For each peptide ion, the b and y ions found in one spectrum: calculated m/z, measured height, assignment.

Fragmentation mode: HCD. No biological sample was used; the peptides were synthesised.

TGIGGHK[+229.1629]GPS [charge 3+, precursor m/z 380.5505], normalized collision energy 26
```text
	159.076	14 b2
	203.103	6 y2
	260.124	5 y3
	377.724	20 y5²⁺
	406.235	12 y6²⁺
	434.746	100 y7²⁺
	469.274	3 b8²⁺
	491.288	60 y8²⁺
	519.798	99 y9²⁺
	617.382	22 y4
	754.441	3 y5
	811.462	2 y6
	868.484	5 y7
```

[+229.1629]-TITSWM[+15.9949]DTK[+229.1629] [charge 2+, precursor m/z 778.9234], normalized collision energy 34
```text
	331.218	54 b1
	376.276	31 y1
	444.302	41 b2
	477.323	100 y2
	545.350	31 b3
	592.350	19 y3
	632.382	34 b4
	739.386	6 y4
	818.461	18 b5
	925.465	4 y5
	1012.497	4 y6
	1080.523	11 b7
	1113.545	7 y7
	1226.629	3 y8
```

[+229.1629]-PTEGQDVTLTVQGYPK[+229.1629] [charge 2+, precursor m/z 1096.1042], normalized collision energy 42
```text
	376.276	28 y1
	428.271	14 b2
	473.328	100 y2
	557.313	22 b3
	614.335	10 b4
	636.392	3 y3
	693.413	10 y4
	742.393	12 b5
	821.472	3 y5
	857.420	60 b6
	920.540	3 y6
	956.489	15 b7
	1057.536	12 b8
	1170.620	5 b9
	1271.668	3 b10
```

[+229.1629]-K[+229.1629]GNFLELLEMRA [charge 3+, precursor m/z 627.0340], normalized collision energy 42
```text
	246.156	5 y2
	294.218	4 b1²⁺
	322.728	6 b2²⁺
	377.197	46 y3
	379.750	31 b3²⁺
	453.284	34 b4²⁺
	506.239	6 y4
	509.826	24 b5²⁺
	574.347	100 b6²⁺
	587.428	4 b1
	619.323	7 y5
	630.889	45 b7²⁺
	687.431	9 b8²⁺
	732.407	16 y6
	751.953	9 b9²⁺
	758.492	5 b3
	861.450	25 y7
	974.534	7 y8
	1121.602	4 y9
	1147.688	4 b6
	1292.667	5 y11
```

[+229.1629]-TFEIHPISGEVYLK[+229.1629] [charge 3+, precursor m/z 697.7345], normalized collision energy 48
```text
	331.218	15 b1
	376.276	24 y1
	429.240	4 b5²⁺
	477.766	1 b6²⁺
	478.286	18 b2
	489.360	13 y2
	606.335	5 b9²⁺
	607.329	100 b3
	652.423	11 y3
	720.413	32 b4
	751.492	3 y4
	857.472	4 b5
	858.464	1 b13²⁺
	937.556	1 y6
	1024.588	3 y7
```

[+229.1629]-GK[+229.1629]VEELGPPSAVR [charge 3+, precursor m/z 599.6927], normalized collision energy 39
```text
	175.119	62 y1
	265.158	2 y5²⁺
	274.187	3 y2
	287.192	4 b1
	313.685	8 y6²⁺
	322.728	9 b2²⁺
	345.224	4 y3
	372.263	9 b3²⁺
	432.257	3 y4
	436.784	36 b4²⁺
	501.305	70 b5²⁺
	529.309	15 y5
	557.847	29 b6²⁺
	586.358	100 b7²⁺
	626.362	20 y6
	634.884	16 b8²⁺
	644.450	2 b2
	683.383	29 y7
	726.927	15 b10²⁺
	755.943	2 y12²⁺
	762.445	8 b11²⁺
	796.468	17 y8
	811.980	10 b12²⁺
	872.561	2 b4
	925.510	8 y9
	1001.603	4 b5
	1054.553	5 y10
	1114.687	2 b6
	1153.621	3 y11
	1171.709	4 b7
```

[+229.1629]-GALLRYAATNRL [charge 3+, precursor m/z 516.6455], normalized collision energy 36
```text
	132.102	10 y1
	358.229	30 b2
	370.753	80 b5²⁺
	471.313	100 b3
	487.803	20 b7²⁺
	503.294	30 y4
	523.321	40 b8²⁺
	573.845	30 b9²⁺
	574.331	70 y5
	584.397	40 b4
	630.867	60 b10²⁺
	631.372	50 y11²⁺
	645.368	50 y6
	808.431	60 y7
```